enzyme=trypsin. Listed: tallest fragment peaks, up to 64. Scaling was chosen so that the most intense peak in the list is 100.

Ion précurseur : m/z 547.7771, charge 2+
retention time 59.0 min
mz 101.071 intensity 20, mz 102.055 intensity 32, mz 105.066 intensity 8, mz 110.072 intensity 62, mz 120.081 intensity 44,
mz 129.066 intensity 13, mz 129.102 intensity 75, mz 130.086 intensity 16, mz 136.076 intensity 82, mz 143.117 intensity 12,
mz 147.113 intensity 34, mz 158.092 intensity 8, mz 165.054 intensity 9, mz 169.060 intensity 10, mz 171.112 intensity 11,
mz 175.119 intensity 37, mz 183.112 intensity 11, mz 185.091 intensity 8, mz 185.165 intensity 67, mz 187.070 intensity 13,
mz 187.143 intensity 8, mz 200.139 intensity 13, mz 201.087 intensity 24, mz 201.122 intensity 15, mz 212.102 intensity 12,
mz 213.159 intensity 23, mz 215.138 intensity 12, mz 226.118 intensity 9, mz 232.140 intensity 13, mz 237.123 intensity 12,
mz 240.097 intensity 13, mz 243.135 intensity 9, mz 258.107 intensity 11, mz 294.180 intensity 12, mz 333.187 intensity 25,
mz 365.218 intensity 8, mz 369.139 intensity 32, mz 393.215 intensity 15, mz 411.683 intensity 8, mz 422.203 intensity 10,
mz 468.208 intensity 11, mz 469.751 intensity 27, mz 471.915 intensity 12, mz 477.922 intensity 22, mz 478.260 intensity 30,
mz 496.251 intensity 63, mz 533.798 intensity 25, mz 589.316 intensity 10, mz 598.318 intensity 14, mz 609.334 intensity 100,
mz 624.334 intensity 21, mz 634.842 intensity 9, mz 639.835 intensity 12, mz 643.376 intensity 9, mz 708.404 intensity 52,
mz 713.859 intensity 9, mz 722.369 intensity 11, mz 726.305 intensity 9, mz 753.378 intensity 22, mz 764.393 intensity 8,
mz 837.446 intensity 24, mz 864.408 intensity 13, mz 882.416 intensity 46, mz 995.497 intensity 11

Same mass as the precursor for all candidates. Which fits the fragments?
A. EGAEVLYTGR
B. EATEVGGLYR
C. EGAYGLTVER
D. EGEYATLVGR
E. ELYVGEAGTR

A, peptide EGAEVLYTGR. Compare the matched b and y ions: 9 for A, 2 for B, 4 for C, 3 for D and 3 for E.

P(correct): 0.99
Identified fragments: 102.055 = a1; 136.076 = Imm-Y; 158.092 = y1-NH3; 169.060 = b2-H2O; 175.119 = y1; 187.070 = b2; 232.140 = y2; 240.097 = b3-H2O; 258.107 = b3; 333.187 = y3; 369.139 = b4-H2O; 468.208 = b5-H2O; 496.251 = y4; 609.334 = y5; 708.404 = y6; 837.446 = y7